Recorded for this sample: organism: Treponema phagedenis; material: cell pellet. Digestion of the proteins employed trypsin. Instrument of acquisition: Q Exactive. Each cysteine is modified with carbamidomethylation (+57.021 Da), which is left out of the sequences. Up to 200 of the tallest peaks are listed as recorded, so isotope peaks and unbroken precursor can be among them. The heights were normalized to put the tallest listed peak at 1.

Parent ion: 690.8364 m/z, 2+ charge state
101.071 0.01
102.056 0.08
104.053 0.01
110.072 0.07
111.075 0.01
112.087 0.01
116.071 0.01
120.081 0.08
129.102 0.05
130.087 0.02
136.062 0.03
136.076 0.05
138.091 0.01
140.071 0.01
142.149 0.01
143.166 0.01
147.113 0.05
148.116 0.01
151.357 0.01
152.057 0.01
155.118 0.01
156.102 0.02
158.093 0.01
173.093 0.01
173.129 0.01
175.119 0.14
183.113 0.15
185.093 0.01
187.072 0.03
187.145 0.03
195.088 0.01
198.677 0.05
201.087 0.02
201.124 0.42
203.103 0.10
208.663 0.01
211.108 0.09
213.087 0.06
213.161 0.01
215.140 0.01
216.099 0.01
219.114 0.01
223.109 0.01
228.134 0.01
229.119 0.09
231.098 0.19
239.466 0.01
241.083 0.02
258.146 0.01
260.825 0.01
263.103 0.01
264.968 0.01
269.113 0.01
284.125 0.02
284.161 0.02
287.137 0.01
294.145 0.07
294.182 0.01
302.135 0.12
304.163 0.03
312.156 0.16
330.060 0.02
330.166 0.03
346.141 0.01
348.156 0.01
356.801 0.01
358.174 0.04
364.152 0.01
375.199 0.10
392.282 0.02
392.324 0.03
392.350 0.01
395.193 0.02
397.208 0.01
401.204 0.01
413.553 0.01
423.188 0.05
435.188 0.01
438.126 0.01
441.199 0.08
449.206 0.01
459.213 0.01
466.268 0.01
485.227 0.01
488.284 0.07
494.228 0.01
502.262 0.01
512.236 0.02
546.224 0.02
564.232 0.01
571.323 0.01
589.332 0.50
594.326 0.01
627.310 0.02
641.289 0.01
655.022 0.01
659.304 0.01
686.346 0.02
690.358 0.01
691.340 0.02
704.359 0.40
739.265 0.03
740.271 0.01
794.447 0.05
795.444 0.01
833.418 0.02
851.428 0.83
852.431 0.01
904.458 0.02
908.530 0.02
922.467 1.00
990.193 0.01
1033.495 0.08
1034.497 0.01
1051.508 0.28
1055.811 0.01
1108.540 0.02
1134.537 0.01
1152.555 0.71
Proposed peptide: EVTEAFDTIAER, very strong, 99%
Modified residues: none | Molecular formula: C59H93N15O23 | Calculated monoisotopic mass: 1379.6569 Da | Intensity explained: 82% | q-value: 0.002 | Source protein: Antigen TyF1 (FUT82_14230, A0A0B7GSH7) | Protein positions: 47-58 | Observed mass: 1379.658 Da | Cleavage: one end was not made by the enzyme | Order not shown by the fragments: E1-V2
Peak annotations: 175.119 [y1]; 304.163 [y2]; 375.199 [y3]; 488.284 [y4]; 589.332 [y5]; 704.359 [y6]; 851.428 [y7]; 922.467 [y8]; 1051.508 [y9]; 1152.555 [y10]; 229.119 [b2]; 330.166 [b3]; 459.213 [b4]; 158.093 [y1-NH3]; 287.137 [y2-NH3]; 358.174 [y3-NH3]; 571.323 [y5-H2O]; 686.346 [y6-H2O]; 833.418 [y7-H2O]; 904.458 [y8-H2O]; 1033.495 [y9-H2O]; 1134.537 [y10-H2O]; 211.108 [b2-H2O]; 312.156 [b3-H2O]; 441.199 [b4-H2O]; 512.236 [b5-H2O]; 659.304 [b6-H2O]; 102.056 [a1]; 201.124 [a2]; 173.093 [int. EA-CO]; 187.145 [int. TI-CO]; 201.087 [int. EA]; 203.103 [int. TE-CO]; 213.087 [int. TE-H2O]; 215.140 [int. TI]; 219.114 [int. AF]; 231.098 [int. TE]; 263.103 [int. FD]; 284.125 [int. TEA-H2O]; 302.135 [int. TEA]; 346.141 [int. FDT-H2O]; 348.156 [int. EAF]; 364.152 [int. FDT]; 401.204 [int. VTEA]; 435.188 [int. AFDT]; 449.206 [int. TEAF]; 112.087 [immonium R-NH3]; 120.081 [immonium F]; 852.431 [y7 isotope]; 1034.497 [y9-H2O isotope]